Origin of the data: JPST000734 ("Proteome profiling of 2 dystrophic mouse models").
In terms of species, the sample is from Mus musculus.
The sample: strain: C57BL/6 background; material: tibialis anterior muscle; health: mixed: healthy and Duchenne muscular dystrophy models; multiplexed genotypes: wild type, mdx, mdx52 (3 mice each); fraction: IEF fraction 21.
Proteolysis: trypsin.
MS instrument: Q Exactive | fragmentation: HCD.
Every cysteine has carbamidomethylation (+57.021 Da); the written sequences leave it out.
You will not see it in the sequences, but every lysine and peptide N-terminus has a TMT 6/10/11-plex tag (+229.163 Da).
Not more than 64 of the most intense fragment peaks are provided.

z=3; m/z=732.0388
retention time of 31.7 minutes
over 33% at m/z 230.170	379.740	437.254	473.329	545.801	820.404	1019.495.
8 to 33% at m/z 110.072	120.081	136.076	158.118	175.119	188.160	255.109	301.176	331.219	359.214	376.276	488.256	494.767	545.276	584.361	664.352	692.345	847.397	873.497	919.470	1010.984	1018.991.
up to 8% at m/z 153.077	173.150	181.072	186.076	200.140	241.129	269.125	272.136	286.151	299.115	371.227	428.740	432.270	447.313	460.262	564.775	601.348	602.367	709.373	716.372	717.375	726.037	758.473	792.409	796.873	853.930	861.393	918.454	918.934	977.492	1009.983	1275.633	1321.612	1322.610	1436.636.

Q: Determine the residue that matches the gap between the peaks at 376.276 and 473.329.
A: The difference is 97.053, which corresponds to proline (P), residue mass 97.053.

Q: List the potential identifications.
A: EEGFQVGTEDDREPK
P(correct): 99%
Close rivals: n/a

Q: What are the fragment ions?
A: 376.28 is y(1) | 473.33 is y(2) | 602.37 is y(3) | 758.47 is y(4) | 379.74 is y(4)++ | 873.50 is y(5) | 437.25 is y(5)++ | 494.77 is y(6)++ | 1275.63 is y(9) | 853.93 is y(13)++ | 918.45 is y(14)++ | 359.21 is b(1) | 488.26 is b(2) | 545.28 is b(3) | 692.35 is b(4) | 820.40 is b(5) | 919.47 is b(6) | 1321.61 is b(10) | 1436.64 is b(11) | 796.87 is b(12)++ | 861.39 is b(13)++ | 584.36 is y(3)-H2O | 371.23 is y(4)-NH3++ | 428.74 is y(5)-NH3++ | 331.22 is a(1) | 460.26 is a(2) | 664.35 is a(4) | 792.41 is a(5) | 726.04 is precursor-H2O+++ | 272.14 is int. DR | 286.15 is int. RE | 120.08 is F immonium | 230.17 is whole tag

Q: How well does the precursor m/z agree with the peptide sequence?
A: Calculated m/z: 732.0391; error: -0.4 ppm.

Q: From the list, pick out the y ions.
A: y1, y2, y3, y4, y5, y6, y9, y13 and y14.